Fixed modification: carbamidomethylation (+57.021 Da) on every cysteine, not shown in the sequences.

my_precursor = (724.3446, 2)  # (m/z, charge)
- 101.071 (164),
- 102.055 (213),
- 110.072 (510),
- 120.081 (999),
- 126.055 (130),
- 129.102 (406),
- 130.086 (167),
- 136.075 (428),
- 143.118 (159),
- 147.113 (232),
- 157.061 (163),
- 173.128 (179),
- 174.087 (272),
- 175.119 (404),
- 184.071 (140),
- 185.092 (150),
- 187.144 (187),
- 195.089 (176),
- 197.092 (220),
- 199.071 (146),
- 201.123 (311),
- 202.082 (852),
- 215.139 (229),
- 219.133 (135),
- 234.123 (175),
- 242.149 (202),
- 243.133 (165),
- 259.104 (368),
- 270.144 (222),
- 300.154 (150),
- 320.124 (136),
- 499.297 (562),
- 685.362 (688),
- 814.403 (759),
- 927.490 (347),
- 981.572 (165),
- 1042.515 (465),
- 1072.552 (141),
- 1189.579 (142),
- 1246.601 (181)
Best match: NSGFDIEGEGPAVR - confident, 99%
Theoretical neutral mass: 1446.6739 Da
Mass error: +0.5 ppm
Share of listed intensity explained: 60%
Bond coverage: 8 of 13
From protein: T-complex protein 1 subunit theta isoform X1 (cct8, A0ACD6B7F7)
Protein positions: 477-490
Organism: Danio rerio
Precursor neutral mass: 1446.675 Da
Identified fragments:
175.119  y1
499.297  y5
685.362  y7
814.403  y8
927.490  y9
1042.515  y10
1189.579  y11
1246.601  y12
202.082  b2
259.104  b3
184.071  b2-H2O
174.087  a2
215.139  internal IE-CO
243.133  internal IE
300.154  internal IEG
320.124  internal GFD
102.055  E immonium
120.081  F immonium

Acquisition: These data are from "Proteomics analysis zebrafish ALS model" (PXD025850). Organism of origin: Danio rerio. Recorded for this sample: material: whole larvae; time: 6 days post fertilization. The proteins were cleaved with trypsin. For these measurements the instrument was Q Exactive.